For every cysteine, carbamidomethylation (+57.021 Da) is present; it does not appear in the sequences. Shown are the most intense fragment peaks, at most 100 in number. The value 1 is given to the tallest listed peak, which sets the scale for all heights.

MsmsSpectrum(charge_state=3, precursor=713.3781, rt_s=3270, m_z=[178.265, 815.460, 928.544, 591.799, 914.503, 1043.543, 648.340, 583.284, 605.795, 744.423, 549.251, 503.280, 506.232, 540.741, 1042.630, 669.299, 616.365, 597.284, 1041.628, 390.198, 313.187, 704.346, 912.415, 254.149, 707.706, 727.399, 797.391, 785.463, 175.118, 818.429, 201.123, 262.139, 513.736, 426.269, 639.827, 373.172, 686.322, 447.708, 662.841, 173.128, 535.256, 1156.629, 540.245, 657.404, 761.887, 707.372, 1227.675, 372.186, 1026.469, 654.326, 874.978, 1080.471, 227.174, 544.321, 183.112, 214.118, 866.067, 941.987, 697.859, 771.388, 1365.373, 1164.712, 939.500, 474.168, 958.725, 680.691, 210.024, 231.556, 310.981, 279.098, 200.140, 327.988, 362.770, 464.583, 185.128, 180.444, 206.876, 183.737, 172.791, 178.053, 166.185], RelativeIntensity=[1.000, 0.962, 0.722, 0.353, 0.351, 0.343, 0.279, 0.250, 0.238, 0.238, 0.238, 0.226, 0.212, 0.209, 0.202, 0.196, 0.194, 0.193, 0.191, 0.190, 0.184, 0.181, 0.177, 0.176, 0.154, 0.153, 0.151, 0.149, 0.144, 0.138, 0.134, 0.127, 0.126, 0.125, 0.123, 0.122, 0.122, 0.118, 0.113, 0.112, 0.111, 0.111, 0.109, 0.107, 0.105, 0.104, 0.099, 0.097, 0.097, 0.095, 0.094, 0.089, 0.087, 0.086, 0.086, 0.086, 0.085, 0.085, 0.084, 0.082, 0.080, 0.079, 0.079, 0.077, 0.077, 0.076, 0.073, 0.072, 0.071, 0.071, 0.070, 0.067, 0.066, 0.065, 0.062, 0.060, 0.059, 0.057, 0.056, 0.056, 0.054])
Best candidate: YRGEYKDNALLAQLIQDK
Probability correct: 99%
PTMs: none
Molecular formula: C95H152N26O30
Theoretical neutral mass: 2137.1168 Da
Mass error: -2.0 ppm
Matched intensity: 52%
Protein match: Syntaxin-binding protein 1 (STXBP1, A0A096P203)
Location: 191-208
Neutral mass: 2137.112 Da
Order not fixed by the main ion series: Y1-E4, D17-K18
Annotated peaks:
y7: 815.460
y8: 928.544
b10^2: 605.795
y6: 744.423
b9^2: 549.251
y4: 503.280
b4: 506.232
b9-NH3^2: 540.741
y9 13C: 1042.630
b5: 669.299
y5: 616.365
b10-NH3^2: 597.284
y9: 1041.628
y3: 390.198
internal LAQ: 313.187
b7: 912.415
precursor-NH3^3: 707.706
y6-NH3: 727.399
b6: 797.391
b14^2: 818.429
y2: 262.139
b8^2: 513.736
internal LLAQ: 426.269
y3-NH3: 373.172
b7-H2O^2: 447.708
b9-H2O^2: 540.245
b13^2: 761.887
precursor-H2O^3: 707.372
y3-H2O: 372.186
b8: 1026.469
b15^2: 874.978
b9-NH3: 1080.471
internal LL: 227.174
b12^2: 697.859
internal AL: 185.128

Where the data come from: Cleavage enzyme: trypsin. The instrument was Orbitrap Fusion Lumos, and the fragmentation method was HCD.